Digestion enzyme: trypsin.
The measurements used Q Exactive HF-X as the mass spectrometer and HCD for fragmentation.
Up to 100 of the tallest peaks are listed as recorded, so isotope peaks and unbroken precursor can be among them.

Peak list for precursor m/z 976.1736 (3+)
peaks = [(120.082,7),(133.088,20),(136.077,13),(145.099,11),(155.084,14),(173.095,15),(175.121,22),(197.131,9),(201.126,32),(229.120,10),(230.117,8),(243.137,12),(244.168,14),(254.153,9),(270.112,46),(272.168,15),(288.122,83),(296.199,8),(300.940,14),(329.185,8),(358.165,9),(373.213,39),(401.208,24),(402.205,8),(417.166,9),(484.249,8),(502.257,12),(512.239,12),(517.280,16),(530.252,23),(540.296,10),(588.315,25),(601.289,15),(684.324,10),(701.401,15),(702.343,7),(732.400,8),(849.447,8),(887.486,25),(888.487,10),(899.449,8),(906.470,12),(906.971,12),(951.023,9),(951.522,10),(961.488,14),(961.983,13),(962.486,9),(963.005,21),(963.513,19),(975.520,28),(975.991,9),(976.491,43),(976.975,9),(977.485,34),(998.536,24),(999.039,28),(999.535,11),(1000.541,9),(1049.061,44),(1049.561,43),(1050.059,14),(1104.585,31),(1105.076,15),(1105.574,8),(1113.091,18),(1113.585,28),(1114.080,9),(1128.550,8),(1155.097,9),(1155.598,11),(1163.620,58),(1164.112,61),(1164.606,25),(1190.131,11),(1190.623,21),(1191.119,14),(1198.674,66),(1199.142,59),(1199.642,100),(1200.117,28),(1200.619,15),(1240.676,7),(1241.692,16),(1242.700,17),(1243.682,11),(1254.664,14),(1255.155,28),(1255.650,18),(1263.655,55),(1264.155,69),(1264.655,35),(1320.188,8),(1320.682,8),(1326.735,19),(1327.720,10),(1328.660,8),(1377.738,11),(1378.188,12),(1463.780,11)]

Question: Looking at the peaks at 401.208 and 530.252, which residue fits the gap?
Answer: Taking the difference yields 129.044, in agreement with glutamate (E), residue mass 129.043.

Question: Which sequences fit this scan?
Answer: {"ATDIEATQTALNSFHQPTIWLAGGLDR": "near certain"}

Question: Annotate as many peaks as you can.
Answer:
- 120.082: imm F
- 145.099: a2
- 155.084: b2-18
- 173.095: b2
- 175.121: y1
- 201.126: internal DI-28
- 229.120: internal DI
- 230.117: internal TQ
- 243.137: internal IE
- 270.112: b3-18
- 288.122: b3
- 358.165: internal DIE
- 373.213: a4
- 401.208: b4
- 402.205: internal ATQT
- 502.257: a5
- 512.239: b5-18
- 517.280: y5
- 530.252: b5
- 588.315: y6
- 601.289: b6
- 684.324: b7-18
- 701.401: y7
- 702.343: b7
- 732.400: y13^2
- 849.447: y15^2
- 887.486: y8
- 888.487: y8 M+1
- 906.470: y16^2
- 906.971: y16^2 M+1
- 998.536: y18^2
- 999.039: y18^2 M+1
- 999.535: y18^2 M+2
- 1049.061: y19^2
- 1049.561: y19^2 M+1
- 1050.059: y19^2 M+2
- 1104.585: y20-17^2
- 1113.091: y20^2
- 1113.585: y20^2 M+1
- 1114.080: y20^2 M+2
- 1163.620: y21^2
- 1164.112: y21^2 M+1
- 1164.606: y21^2 M+2
- 1190.131: y22-18^2
- 1190.623: y22-17^2
- 1191.119: y22-17^2 M+1
- 1198.674: y11
- 1199.142: y22^2
- 1199.642: y22^2 M+1
- 1254.664: y23-18^2
- 1255.155: y23-17^2
- 1255.650: y23-17^2 M+1
- 1263.655: y23^2
- 1264.155: y23^2 M+1
- 1264.655: y23^2 M+2
- 1320.188: y24^2
- 1320.682: y24^2 M+1
- 1326.735: y12
- 1463.780: y13

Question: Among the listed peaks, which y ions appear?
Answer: y1, y5, y6, y7, y8, y11, y12, y13, y15, y16, y18, y19, y20, y21, y22, y23 and y24.

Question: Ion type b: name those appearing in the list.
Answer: b2, b3, b4, b5, b6 and b7.